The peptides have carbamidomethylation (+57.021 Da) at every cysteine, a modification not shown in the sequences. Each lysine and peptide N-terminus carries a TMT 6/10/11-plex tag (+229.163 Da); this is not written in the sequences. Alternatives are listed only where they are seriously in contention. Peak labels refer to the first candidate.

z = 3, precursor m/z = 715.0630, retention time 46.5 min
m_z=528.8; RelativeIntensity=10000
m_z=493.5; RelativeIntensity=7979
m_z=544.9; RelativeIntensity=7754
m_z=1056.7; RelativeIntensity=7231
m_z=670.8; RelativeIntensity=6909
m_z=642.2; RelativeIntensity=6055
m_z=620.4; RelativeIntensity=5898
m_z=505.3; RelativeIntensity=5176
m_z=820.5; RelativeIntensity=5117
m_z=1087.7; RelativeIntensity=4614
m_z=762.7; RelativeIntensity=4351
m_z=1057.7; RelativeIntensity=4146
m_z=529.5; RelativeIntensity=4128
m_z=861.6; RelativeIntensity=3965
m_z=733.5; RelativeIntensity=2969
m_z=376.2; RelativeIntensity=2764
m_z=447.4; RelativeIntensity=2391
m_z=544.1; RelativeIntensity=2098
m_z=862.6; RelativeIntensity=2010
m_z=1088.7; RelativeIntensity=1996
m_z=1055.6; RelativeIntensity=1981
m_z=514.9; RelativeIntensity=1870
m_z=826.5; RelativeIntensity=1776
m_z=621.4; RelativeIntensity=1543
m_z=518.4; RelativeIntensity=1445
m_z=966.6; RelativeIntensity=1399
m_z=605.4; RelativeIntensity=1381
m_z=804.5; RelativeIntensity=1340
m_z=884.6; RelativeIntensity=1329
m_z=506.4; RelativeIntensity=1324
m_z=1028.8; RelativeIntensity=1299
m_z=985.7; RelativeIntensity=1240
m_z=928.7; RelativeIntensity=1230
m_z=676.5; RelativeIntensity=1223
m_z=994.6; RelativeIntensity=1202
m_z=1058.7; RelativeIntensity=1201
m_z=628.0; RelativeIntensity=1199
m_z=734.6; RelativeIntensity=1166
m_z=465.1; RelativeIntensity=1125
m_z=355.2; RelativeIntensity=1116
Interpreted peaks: 376.2 is y1; 505.3 is y2; 620.4 is y3; 733.5 is y4; 804.5 is y5; 861.6 is y6; 1087.7 is y8; 928.7 is b7; 465.1 is b7++; 985.7 is b8; 493.5 is b8++; 1056.7 is b9; 528.8 is b9++; 642.2 is b11++; 670.8 is b12++; 762.7 is b14++; 884.6 is b16++; 506.4 is y2 13C; 621.4 is y3 13C; 734.6 is y4 13C; 862.6 is y6 13C; 1057.7 is b9 13C; 1088.7 is y8 13C
Suggested sequence: RAAESALGAPEGALDEK - very high, 99%
Error: -0.7 ppm
Matched intensity: 69%
Bond coverage: 9 of 16
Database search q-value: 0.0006
Neutral mass: 2142.167 Da

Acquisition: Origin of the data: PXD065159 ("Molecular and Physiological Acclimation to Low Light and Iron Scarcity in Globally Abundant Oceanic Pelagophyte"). Derived from Pelagomonas calceolata. Cell pellets lysed, proteins reduced, alkylated, trypsin digested, C18 desalted, TMT10plex labelled with pooled reference channels, five sets fractionated by high-pH C18 and analysed on an LTQ Orbitrap Velos. The proteins underwent trypsin digestion. Instrument: LTQ Orbitrap Velos; fragmentation: CID. Low-resolution MS/MS; allow 0.5 m/z on fragment masses.